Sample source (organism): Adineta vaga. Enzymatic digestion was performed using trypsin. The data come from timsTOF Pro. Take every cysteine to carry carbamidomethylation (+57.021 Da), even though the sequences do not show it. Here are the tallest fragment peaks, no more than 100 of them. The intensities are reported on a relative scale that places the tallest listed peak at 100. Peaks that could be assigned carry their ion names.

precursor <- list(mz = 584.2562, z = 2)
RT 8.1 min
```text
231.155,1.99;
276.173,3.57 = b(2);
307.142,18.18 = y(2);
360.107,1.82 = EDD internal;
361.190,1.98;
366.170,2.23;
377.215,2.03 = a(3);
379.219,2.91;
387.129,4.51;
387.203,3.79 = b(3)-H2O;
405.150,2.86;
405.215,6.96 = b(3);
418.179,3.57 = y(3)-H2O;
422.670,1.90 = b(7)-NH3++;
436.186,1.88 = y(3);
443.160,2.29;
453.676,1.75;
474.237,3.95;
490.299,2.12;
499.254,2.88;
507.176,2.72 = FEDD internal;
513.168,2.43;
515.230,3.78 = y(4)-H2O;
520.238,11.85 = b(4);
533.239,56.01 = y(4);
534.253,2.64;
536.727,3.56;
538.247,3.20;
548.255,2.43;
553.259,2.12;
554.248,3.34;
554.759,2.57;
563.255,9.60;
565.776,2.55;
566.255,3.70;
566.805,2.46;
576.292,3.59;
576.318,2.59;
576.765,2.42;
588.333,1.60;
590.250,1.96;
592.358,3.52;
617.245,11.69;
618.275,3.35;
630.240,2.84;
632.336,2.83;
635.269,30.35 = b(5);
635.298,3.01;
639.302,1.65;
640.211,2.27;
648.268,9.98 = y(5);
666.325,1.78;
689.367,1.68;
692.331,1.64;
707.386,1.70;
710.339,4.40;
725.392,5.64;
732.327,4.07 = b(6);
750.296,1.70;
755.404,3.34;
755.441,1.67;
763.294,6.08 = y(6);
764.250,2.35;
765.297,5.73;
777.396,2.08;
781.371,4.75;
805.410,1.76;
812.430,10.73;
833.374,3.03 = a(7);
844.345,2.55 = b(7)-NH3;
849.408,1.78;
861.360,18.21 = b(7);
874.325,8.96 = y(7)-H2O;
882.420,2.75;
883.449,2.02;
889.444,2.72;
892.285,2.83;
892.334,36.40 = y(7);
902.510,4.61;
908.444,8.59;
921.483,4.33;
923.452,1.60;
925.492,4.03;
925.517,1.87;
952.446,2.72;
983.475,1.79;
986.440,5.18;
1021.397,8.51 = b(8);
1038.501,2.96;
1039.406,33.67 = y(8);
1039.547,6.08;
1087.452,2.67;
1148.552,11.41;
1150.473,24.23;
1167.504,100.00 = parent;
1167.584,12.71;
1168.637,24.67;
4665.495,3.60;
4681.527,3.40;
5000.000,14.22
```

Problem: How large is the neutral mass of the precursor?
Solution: Computed: 1166.498 Da. Method: (m/z − 1.00728) × 2.

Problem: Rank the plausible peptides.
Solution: KFEDDPECK (confident, 99%)

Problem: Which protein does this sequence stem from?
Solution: Cleavage and polyadenylation specificity factor subunit 3 (EDS130_LOCUS29147, A0A815BRG3, Adineta ricciae), residues 894 to 902; the same sequence is also encoded elsewhere (other genes: 2).

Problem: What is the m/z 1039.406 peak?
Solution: Ion: y(8). m/z: 1039.406. Corresponds to the last 8 residues (FEDDPECK), charge 1+.

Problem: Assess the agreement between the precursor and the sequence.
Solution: The calculated value is m/z 584.2530, and the resulting error is +5.5 ppm.